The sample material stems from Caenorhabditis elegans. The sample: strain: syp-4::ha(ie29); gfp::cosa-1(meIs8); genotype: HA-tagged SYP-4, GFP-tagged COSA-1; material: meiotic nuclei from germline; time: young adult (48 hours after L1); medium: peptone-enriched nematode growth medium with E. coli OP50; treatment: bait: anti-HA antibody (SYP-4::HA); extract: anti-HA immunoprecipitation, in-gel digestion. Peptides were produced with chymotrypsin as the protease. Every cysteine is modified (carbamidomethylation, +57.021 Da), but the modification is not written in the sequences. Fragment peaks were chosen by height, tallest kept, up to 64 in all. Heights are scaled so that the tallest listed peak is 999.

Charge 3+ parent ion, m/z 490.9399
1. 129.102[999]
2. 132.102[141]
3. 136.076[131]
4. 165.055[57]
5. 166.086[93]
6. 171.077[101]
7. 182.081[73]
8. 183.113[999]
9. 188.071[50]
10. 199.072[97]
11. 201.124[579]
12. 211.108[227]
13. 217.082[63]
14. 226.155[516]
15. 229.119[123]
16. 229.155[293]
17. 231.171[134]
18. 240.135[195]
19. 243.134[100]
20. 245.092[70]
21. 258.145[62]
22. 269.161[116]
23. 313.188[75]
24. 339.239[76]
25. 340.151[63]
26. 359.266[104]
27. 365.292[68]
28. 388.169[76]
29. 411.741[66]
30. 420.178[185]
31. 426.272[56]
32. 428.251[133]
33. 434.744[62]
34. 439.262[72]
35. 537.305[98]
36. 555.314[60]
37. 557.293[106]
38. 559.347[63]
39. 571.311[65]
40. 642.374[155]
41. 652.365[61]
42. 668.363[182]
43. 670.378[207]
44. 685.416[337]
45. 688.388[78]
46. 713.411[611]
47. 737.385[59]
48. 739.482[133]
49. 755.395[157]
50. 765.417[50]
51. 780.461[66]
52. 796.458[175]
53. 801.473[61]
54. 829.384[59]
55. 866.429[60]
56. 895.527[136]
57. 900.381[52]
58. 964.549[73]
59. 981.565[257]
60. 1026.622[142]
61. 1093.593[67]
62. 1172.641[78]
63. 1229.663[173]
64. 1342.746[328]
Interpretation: EVESPKIEAEKVL [0.99]
Mods: none
Formula: C65H111N15O23
Bond coverage: 8 of 12
Protein: Mitochondrial import inner membrane translocase subunit TIM50 (scpl-4, Q22647)
Organism: Caenorhabditis elegans
Precursor neutral mass: 1469.798 Da
Residues whose order the peaks leave open: E1-V2, E3-S4, P5-K6, A9-E10
Peak assignments: y1 132.102 | a2 201.124 | b2-H2O 211.108 | b2 229.119 | y2 231.171 | b3-H2O 340.151 | y3 359.266 | y5 559.347 | y6-H2O 670.378 | y6 688.388 | b7-H2O 765.417 | y7 801.473 | y9 1026.622